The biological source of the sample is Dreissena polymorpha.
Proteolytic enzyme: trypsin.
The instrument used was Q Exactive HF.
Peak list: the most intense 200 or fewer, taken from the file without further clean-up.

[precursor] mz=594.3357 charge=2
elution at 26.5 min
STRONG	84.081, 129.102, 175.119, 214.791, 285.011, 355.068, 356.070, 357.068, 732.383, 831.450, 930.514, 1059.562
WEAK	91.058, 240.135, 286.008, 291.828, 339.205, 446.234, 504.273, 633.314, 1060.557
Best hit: KEVVVEETVR
Conf.: 0.99
Molecular formula: C51H90N14O18
Matched intensity: 51%
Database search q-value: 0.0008
Precursor neutral mass: 1186.657 Da
Order not shown by the fragments: E7-V9
Assigned peaks: 84.081 is imm. K-17, 175.119 is y1, 240.135 is b2-18, 504.273 is y4, 633.314 is y5, 732.383 is y6, 831.450 is y7, 930.514 is y8, 1059.562 is y9, 1060.557 is y9 isotope